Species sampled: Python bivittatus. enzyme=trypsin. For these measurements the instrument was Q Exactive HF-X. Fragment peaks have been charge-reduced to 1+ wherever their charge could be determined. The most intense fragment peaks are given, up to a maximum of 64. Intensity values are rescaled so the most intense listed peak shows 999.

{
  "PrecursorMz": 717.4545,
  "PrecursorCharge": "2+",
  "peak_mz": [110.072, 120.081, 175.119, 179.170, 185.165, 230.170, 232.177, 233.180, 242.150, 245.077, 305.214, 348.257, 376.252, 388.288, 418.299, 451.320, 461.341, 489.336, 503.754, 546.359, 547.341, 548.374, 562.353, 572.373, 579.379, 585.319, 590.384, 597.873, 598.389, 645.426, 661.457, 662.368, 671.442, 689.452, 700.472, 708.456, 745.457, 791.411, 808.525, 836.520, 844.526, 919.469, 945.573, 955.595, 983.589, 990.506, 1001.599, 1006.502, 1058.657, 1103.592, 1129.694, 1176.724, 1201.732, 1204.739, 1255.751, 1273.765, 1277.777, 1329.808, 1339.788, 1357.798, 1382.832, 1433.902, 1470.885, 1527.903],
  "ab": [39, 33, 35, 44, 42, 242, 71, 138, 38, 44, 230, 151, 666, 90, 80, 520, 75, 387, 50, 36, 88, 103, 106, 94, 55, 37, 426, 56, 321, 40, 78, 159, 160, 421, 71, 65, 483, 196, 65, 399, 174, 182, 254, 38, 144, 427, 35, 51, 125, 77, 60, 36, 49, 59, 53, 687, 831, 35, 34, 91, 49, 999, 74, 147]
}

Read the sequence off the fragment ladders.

Precursor at m/z 717.4545 and 2+, hence neutral mass 1432.894 Da.

y-ion series, C-terminus onward, starting at 19.018 (water plus a proton):
y1 451.320: +432.302 = K(+304.21)
y2 598.389: +147.069 = F
y3 745.457: +147.068 = F
y4 844.526: +99.069 = V
y5 945.573: +101.047 = T
y6 1058.657: +113.084 = L/I
From the end of the y ladder to the whole peptide (MH+): 375.24 = A with the terminal +304.21

The b series goes from the N-terminus, and its starting value is a proton (1.007):
b1 376.252: +375.245 = A with the terminal +304.21
b2 489.336: +113.084 = L/I
b3 590.384: +101.048 = T
b4 689.452: +99.068 = V
b5 836.520: +147.068 = F
b6 983.589: +147.069 = F
Remainder from the last b ion to MH+ minus water: 432.30 = K(+304.21)

For the matched peptide, [TMTpro]-AITVFFK[TMTpro], the calculated mass is 1432.894 Da. Caveat: nothing in these steps tells L from I.

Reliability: secure
Marked peaks: 120.08 [immonium F] | 305.21 [tag ion] | 348.26 [a1] | 376.25 [b1] | 451.32 [y1] | 461.34 [a2] | 489.34 [b2] | 572.37 [b3-H2O] | 590.38 [b3] | 598.39 [y2] | 661.46 [a4] | 671.44 [b4-H2O] | 689.45 [b4] | 745.46 [y3] | 808.53 [a5] | 836.52 [b5] | 844.53 [y4] | 945.57 [y5] | 955.60 [a6] | 983.59 [b6] | 1058.66 [y6] | 1433.90 [parent]